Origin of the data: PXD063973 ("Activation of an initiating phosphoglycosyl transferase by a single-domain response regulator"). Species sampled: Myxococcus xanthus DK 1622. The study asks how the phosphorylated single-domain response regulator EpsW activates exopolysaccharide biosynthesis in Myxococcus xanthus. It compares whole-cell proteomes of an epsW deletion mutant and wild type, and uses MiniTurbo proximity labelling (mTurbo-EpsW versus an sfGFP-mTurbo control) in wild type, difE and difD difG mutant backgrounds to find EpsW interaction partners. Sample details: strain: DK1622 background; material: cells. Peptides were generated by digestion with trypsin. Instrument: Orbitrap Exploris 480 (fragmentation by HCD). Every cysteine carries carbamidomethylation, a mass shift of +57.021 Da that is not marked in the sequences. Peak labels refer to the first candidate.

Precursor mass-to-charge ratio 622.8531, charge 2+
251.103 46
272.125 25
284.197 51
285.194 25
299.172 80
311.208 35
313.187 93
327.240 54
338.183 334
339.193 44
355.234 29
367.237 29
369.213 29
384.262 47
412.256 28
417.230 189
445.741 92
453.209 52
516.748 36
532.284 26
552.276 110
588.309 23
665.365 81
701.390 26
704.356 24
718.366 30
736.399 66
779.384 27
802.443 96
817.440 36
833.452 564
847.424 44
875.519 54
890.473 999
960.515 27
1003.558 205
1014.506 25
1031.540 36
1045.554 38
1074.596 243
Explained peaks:
ion	m/z
y2 +YR	338.183
y3 +D	453.209
y4 +V	552.276
y5 +L	665.365
y6 +A	736.399
y7 +P	833.452
y7++	417.230
y8 +G	890.473
y8++	445.741
y9 +L	1003.558
y10 +A	1074.596
b4	355.234
b5 +G	412.256
a4	327.240
a5	384.262
internal VAL	284.197
Best candidate: AVALGPALVDYR - 99%
Chemical formula: C57H93N15O16; Precursor mass error: -0.7 ppm; Bond coverage: 9 of 11; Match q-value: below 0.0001; Protein's organism: Myxococcus xanthus; Measured neutral mass: 1243.692 Da